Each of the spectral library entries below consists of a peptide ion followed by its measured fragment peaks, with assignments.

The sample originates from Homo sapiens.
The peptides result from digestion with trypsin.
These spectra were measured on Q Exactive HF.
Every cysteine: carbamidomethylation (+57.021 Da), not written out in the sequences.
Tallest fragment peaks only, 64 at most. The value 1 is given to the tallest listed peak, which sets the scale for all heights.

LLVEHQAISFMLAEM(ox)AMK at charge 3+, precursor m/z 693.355
```text
'104.053' '0.15' (M immonium)
'110.072' '0.29' (H immonium)
'120.081' '1.00' (F immonium)
'127.087' '0.07'
'129.066' '0.12'
'129.102' '0.54' (y1-H2O)
'130.065' '0.09'
'130.086' '0.13' (y1-NH3)
'136.076' '0.56'
'144.080' '0.12'
'147.077' '0.15'
'159.092' '0.31'
'171.091' '0.71'
'173.092' '0.09'
'175.119' '0.26'
'183.149' '0.16'
'185.129' '0.07' (internal AI)
'199.179' '0.25' (a2)
'211.144' '0.09'
'226.156' '0.08'
'227.175' '0.14' (b2)
'278.153' '0.07' (y2)
'306.024' '0.19'
'310.139' '0.09'
'496.225' '0.11' (y4)
'510.788' '0.07'
'527.871' '0.07'
'561.265' '0.13' (y5-CH4SO)
'616.362' '0.08'
'625.268' '0.11' (y5)
'632.309' '0.11' (y6-CH4SO)
'635.832' '0.08'
'696.303' '0.45' (y6)
'745.387' '0.16' (y7-CH4SO)
'751.407' '0.29'
'791.439' '0.35' (b7)
'809.384' '0.43' (y7)
'904.533' '0.11' (b8)
'907.491' '0.42'
'940.412' '0.10'
'973.549' '0.27' (b9-H2O)
'991.542' '0.12' (b9)
'1020.583' '0.17'
'1108.628' '0.08'
'1269.653' '0.10' (b11)
```
Confidence in the match: fairly confident
Alternative assignments: LLVEHQAISFMLAEMAM(ox)K [doubtful]

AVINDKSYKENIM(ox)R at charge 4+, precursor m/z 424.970
```text
'110.072' '0.05'
'120.081' '0.25'
'129.102' '0.86'
'130.087' '0.22'
'136.076' '0.21' (Y immonium)
'143.118' '1.00' (a2)
'143.130' '0.06'
'147.113' '0.63'
'171.113' '0.17' (b2)
'175.119' '0.19' (y1)
'183.113' '0.07'
'185.165' '0.25'
'187.144' '0.34'
'191.119' '0.21'
'208.323' '0.06'
'215.140' '0.04'
'219.112' '0.06'
'223.108' '0.04'
'226.118' '0.05'
'230.078' '0.07'
'244.129' '0.06'
'249.158' '0.11'
'250.162' '0.24'
'275.208' '0.05'
'278.158' '0.05'
'305.973' '0.06'
'311.178' '0.14'
'312.181' '0.17' (b6-H2O++)
'322.152' '0.06' (y2)
'371.240' '0.06' (y3-CH4SO)
'403.715' '0.05' (y6++)
'435.238' '0.04' (y3)
'450.562' '0.05'
'471.897' '0.04' (y11+++)
'472.234' '0.06' (y11+++ 13C)
'482.929' '0.04'
'485.283' '0.08' (y4-CH4SO)
'496.758' '0.04' (y8-CH4SO++)
'501.278' '0.22' (b9-H2O++)
'509.590' '0.05' (y12+++)
'528.759' '0.12' (y8++)
'549.287' '0.06' (y4)
'553.284' '0.06'
'560.811' '0.14' (y9-CH4SO++)
'567.799' '0.04'
'592.808' '0.18' (y9++)
'593.301' '0.06'
'614.328' '0.24' (y5-CH4SO)
'618.324' '0.06' (y10-CH4SO++)
'630.324' '0.06'
'634.359' '0.16'
'650.318' '0.12' (y10++)
'666.831' '0.16'
'675.342' '0.27' (y11-CH4SO++)
'677.324' '0.04'
'678.326' '0.14' (y5)
'698.825' '0.05' (y11-NH3++)
'707.340' '0.22' (y11++)
'731.885' '0.06'
'742.420' '0.07' (y6-CH4SO)
'905.492' '0.13'
'992.506' '0.19'
'1056.518' '0.06' (y8)
'1097.810' '0.04'
```
Confidence in the match: fairly confident

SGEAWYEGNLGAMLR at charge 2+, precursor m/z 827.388
```text
'102.055' '0.11' (E immonium)
'103.062' '0.08'
'109.415' '0.07'
'110.071' '0.14'
'113.990' '0.07'
'120.081' '0.15'
'129.103' '0.29'
'136.075' '0.33' (Y immonium)
'143.118' '0.13' (internal LG-CO)
'143.372' '0.07'
'145.061' '0.08' (b2)
'159.091' '0.16' (W immonium)
'171.112' '0.33' (internal LG)
'175.119' '0.33' (y1)
'201.086' '0.10' (internal EA)
'219.148' '0.30'
'233.165' '0.08'
'235.110' '0.09'
'247.145' '0.86'
'274.104' '0.19' (b3)
'300.157' '0.13'
'305.982' '0.29'
'345.141' '0.12' (b4)
'346.212' '0.18'
'518.315' '0.08'
'531.223' '0.09' (b5)
'547.299' '0.16' (y5)
'567.287' '0.09'
'597.777' '0.19'
'644.267' '0.08'
'831.445' '0.53' (y8)
'942.474' '0.11' (y9-H2O)
'960.496' '0.63' (y9)
'1123.562' '1.00' (y10)
'1194.559' '0.70'
'1238.121' '0.09'
'1309.627' '0.38' (y11)
```
Confidence in the match: confident